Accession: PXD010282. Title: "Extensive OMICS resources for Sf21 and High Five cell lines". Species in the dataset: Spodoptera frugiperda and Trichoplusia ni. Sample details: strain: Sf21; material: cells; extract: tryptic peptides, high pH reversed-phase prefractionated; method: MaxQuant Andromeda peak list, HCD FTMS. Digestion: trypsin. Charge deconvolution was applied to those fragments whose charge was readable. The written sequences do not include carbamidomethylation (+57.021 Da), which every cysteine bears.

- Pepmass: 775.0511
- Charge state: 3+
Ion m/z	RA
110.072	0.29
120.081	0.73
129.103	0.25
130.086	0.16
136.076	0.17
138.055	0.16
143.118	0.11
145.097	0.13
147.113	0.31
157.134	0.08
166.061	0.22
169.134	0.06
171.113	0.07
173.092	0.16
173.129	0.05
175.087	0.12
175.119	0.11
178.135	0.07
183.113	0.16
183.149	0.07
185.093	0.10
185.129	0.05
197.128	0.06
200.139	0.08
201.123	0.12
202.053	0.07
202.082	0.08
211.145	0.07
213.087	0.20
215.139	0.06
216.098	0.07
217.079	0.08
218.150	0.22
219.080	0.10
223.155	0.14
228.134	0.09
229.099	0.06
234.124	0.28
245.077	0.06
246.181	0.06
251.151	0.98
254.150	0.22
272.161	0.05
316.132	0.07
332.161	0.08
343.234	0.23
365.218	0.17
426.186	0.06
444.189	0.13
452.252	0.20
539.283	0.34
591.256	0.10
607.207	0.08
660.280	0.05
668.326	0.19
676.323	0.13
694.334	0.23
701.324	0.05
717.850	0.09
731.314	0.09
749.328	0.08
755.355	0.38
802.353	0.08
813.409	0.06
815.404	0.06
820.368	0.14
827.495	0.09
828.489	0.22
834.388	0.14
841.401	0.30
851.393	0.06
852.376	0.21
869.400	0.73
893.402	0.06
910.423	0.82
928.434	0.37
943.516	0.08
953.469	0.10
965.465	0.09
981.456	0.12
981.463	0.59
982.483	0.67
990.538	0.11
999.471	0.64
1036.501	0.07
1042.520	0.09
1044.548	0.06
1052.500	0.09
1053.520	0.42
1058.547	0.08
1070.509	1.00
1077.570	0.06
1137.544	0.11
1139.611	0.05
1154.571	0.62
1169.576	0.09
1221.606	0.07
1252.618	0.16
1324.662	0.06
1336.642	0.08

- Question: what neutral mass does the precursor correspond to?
  2322.131 Da, which is the difference m/z − 1.00728 multiplied by 3.

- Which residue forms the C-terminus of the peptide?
  K = lysine.

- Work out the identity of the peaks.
  110.072 -> imm. H, 120.081 -> imm. F, 129.103 -> y1-H2O, 130.086 -> y1-NH3, 143.118 -> internal-AV-CO, 145.097 -> internal-TA-CO, 147.113 -> y1, 157.134 -> internal-AL-CO, 171.113 -> internal-AV, 173.092 -> internal-TA, 183.113 -> y3²⁺, 185.129 -> internal-AL, 200.139 -> y2-H2O, 201.123 -> y2-NH3, 202.082 -> internal-NS, 216.098 -> internal-SQ, 218.150 -> y2, 219.080 -> internal-MS, 223.155 -> a2, 228.134 -> internal-LN, 229.099 -> internal-PM, 251.151 -> b2, 254.150 -> internal-AVT-H2O, 272.161 -> internal-AVT, 316.132 -> internal-PMS, 365.218 -> y3, 444.189 -> internal-PMSQ, 452.252 -> y4, 539.283 -> y5, 591.256 -> internal-PMSQF, 668.326 -> y6, 676.323 -> b6-H2O, 694.334 -> b6, 755.355 -> y7, 813.409 -> a7, 815.404 -> y16²⁺, 841.401 -> b7, 851.393 -> y8-H2O, 852.376 -> y8-NH3, 869.400 -> y8, 910.423 -> b8-H2O, 928.434 -> b8, 965.465 -> y9-NH3, 981.463 -> b9-H2O, 982.483 -> y9, 999.471 -> b9, 1036.501 -> y10-NH3, 1042.520 -> a10, 1052.500 -> b10-H2O, 1053.520 -> y10, 1070.509 -> b10, 1137.544 -> y11-NH3, 1154.571 -> y11, 1169.576 -> b11, 1252.618 -> b12-H2O

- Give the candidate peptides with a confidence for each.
  - LHPMSQFSAAVTALNSESSFAK (0.99)

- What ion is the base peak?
  Ion b10 is the peak at m/z 1070.509: the first 10 residues (LHPMSQFSAA), charge 1+.